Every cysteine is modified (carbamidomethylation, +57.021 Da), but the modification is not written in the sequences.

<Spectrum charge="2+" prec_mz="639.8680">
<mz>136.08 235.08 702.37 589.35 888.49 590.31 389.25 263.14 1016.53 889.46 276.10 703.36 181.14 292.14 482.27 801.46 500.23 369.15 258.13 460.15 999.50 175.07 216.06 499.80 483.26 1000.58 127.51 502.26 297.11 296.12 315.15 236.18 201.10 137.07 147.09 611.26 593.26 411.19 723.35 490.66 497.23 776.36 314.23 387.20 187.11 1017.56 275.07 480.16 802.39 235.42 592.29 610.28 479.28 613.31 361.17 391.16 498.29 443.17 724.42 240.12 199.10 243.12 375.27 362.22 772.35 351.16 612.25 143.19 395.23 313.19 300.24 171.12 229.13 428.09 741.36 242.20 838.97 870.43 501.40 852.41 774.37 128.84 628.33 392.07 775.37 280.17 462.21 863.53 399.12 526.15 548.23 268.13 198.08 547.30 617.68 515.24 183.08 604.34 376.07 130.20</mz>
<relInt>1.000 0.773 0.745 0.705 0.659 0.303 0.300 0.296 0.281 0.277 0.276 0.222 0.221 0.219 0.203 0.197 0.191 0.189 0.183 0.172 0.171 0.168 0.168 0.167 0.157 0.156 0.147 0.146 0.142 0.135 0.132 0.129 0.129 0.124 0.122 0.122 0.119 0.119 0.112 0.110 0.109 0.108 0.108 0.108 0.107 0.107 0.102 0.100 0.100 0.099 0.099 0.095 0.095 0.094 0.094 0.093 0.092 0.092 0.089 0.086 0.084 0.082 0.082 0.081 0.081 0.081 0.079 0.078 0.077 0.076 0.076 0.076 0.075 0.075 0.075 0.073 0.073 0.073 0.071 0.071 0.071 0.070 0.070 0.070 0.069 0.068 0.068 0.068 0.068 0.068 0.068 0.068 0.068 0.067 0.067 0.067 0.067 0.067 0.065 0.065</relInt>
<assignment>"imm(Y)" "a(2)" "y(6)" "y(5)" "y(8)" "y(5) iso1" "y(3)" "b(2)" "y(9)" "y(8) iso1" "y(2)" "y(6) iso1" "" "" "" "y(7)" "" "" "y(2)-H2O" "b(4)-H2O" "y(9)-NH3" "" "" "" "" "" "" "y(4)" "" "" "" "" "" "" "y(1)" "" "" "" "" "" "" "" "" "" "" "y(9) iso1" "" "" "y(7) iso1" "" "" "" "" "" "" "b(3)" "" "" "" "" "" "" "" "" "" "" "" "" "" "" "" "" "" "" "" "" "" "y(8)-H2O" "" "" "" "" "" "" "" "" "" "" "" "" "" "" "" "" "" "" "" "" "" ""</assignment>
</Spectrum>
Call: VYQSVISLIEK
Confidence: almost certain
Other contenders: n/a
Matched intensity: 48%
Bonds covered: 9 of 10
Protein match: Sulfatase-modifying factor enzyme domain-containing protein (Tery_0090, Q11A78)
Position in protein: 127-137
Measured neutral mass: 1277.721 Da
Order not shown by the fragments: V1-Y2

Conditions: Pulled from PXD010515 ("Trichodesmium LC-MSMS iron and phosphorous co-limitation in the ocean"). The sample was taken from Trichodesmium erythraeum IMS101. Sample details: strain: IMS101. The protease used was trypsin. Measurements were performed with Orbitrap Fusion as the instrument. Fragment m/z values are accurate only to about 0.5.